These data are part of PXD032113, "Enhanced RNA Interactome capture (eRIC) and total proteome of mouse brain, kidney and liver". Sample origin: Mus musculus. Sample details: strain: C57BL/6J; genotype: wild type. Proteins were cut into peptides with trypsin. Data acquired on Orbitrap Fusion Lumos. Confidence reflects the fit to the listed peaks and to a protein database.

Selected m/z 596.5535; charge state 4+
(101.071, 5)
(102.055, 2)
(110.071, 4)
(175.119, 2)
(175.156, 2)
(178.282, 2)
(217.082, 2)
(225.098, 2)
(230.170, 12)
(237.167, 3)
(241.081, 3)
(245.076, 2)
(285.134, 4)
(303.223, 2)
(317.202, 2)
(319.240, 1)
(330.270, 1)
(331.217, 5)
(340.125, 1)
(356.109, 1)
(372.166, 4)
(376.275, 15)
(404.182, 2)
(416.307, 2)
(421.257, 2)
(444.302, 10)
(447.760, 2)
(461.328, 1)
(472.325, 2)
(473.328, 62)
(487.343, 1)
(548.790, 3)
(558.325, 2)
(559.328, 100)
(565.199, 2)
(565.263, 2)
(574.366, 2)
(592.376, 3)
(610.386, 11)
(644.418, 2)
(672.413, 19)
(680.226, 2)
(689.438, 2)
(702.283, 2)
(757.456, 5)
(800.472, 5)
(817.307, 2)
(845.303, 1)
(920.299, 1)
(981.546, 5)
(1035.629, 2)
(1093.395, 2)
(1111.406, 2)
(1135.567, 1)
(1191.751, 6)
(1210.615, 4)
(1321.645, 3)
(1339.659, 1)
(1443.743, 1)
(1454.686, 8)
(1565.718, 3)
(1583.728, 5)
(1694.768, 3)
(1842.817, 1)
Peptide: (+229.16)-TLDIQEDENDSHFHPK(+229.16)
Reliability: near certain, 99%
PTMs: a TMT 6/10/11-plex tag on the N-terminus and a TMT 6/10/11-plex tag on K16 | Elemental formula: C98[13C]8H161N25[15N]2O35 | Calculated mass: 2382.1857 Da | Error: -0.4 ppm | Explained intensity: 85% | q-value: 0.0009 | From protein: Fibronectin type III domain-containing protein 3B (Fndc3b, Q6NWW9) | Residues: 513-528 | Protein's organism: Mus musculus | Cleavage: one end was not made by the enzyme | Order not shown by the fragments: none
Interpreted peaks:
101.071 imm Q
102.055 imm E
110.071 imm H
217.082 int(ED-28)
225.098 int(SH)
230.170 whole tag
237.167 y2^2+
245.076 int(ED)
285.134 int(HF)
303.223 a1
331.217 b1
340.125 int(DSH)
372.166 int(SHF)
376.275 y1
416.307 a2
444.302 b2
447.760 y5^2+
473.328 y2
548.790 y7^2+
559.328 b3
592.376 y3-18
610.386 y3
644.418 a4
672.413 b4
757.456 y4
800.472 b5
981.546 y6
1210.615 y8
1321.645 y9-18
1339.659 y9
1454.686 y10
1565.718 y11-18
1583.728 y11
1694.768 y12-17